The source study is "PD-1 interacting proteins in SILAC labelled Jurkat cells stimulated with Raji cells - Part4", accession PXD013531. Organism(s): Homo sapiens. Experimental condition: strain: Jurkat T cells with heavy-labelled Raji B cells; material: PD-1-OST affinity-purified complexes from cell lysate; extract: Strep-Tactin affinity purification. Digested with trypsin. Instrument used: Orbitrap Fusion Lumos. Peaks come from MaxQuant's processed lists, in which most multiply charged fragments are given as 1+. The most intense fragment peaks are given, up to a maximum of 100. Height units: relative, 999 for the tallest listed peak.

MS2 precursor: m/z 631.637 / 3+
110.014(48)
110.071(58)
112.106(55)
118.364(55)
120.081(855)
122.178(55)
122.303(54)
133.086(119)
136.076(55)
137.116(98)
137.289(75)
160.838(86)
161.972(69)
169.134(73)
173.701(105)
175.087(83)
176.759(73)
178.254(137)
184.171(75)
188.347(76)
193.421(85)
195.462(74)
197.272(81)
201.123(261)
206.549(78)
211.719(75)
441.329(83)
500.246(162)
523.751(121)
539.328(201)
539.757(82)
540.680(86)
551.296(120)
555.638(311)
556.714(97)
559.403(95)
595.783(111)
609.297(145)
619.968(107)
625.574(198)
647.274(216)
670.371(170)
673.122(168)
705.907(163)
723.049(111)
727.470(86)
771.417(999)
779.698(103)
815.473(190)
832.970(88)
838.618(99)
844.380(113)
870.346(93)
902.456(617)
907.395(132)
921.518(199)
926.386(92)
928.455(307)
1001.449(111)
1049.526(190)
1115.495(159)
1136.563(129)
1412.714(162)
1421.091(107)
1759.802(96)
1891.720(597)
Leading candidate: NATNVEQSFMTMAAEIK[+8.0142]
Probability correct: 90%
Chemical formula: C73[13C]6H129N19[15N]2O28S2 | Monoisotopic mass: 1891.8899 Da | Backbone bonds with an ion: 7 of 16 | From protein: Ras-related protein Rab-1A (RAB1A, P62820) | Residues: 157-173 | Taxon: Homo sapiens | Order not fixed by the main ion series: N1-V5, E6-Q7, A13-K17
What each peak is:
imm F	120.081
y1-H2O+	137.116
b5+	500.246
y5+	539.328
y6+	670.371
y7+	771.417
b8+	844.380
y8+	902.456
y9+	1049.526
y10+	1136.563